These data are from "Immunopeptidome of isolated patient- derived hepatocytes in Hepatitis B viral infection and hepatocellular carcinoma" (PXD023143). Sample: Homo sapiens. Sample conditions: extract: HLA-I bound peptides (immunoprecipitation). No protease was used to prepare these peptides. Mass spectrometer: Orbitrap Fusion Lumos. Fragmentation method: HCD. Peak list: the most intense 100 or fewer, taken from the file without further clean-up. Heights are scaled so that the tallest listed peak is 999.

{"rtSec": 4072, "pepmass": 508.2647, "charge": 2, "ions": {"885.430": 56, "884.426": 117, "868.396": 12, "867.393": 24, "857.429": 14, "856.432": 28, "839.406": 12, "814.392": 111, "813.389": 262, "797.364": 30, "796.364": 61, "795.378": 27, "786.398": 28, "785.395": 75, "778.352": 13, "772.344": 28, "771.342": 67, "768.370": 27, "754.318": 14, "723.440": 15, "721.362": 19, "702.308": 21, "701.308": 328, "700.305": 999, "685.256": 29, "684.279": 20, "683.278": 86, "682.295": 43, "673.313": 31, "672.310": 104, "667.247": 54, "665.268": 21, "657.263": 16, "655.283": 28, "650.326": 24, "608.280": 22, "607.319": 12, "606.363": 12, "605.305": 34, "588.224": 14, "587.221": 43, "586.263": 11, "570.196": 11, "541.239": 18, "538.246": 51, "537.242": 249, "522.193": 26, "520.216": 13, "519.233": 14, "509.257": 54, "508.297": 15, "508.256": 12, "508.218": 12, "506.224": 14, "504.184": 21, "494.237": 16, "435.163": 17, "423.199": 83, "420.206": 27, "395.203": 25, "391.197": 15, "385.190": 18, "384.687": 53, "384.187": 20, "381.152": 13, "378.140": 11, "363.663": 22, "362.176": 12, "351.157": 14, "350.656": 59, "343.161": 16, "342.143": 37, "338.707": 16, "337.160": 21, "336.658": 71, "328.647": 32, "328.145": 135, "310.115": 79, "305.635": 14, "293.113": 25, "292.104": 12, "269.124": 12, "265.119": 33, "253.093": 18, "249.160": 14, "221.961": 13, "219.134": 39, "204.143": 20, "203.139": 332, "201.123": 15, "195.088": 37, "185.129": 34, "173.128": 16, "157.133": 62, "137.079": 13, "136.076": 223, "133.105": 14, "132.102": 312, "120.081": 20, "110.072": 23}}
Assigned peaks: 110.072 immonium H, 132.102 y1, 133.105 y1 iso1, 136.076 immonium Y, 137.079 immonium Y iso1, 185.129 y2-H2O, 195.088 b2, 203.139 y2, 204.143 y2 iso1, 253.093 int. HD, 269.124 b5(2+), 292.104 b3-H2O, 310.115 b3, 342.143 b6-NH3(2+), 343.161 int. DIN, 350.656 b6(2+), 351.157 b6(2+) iso1, 391.197 int. INY, 395.203 a4, 423.199 b4, 506.224 int. DINY, 519.233 b5-H2O, 520.216 b5-NH3, 537.242 b5, 538.246 b5 iso1, 672.310 a6, 673.313 a6 iso1, 682.295 b6-H2O, 683.278 b6-NH3, 684.279 b6-NH3 iso1, 700.305 b6, 701.308 b6 iso1, 702.308 b6 iso2, 785.395 a7, 786.398 a7 iso1, 795.378 b7-H2O, 796.364 b7-NH3, 797.364 b7-NH3 iso1, 813.389 b7, 814.392 b7 iso1, 856.432 a8, 857.429 a8 iso1, 867.393 b8-NH3, 868.396 b8-NH3 iso1, 884.426 b8, 885.430 b8 iso1
Peptide matches:
* GHDINYLAL | secure
Mods: none; Calculated monoisotopic mass: 1014.5134 Da; Bonds covered: 7 of 8; Protein match: Alpha-methylacyl-CoA racemase (AMACR, Q9UHK6); Position in protein: 121-129; Measured neutral mass: 1014.515 Da; Residues the ladder does not order: G1-H2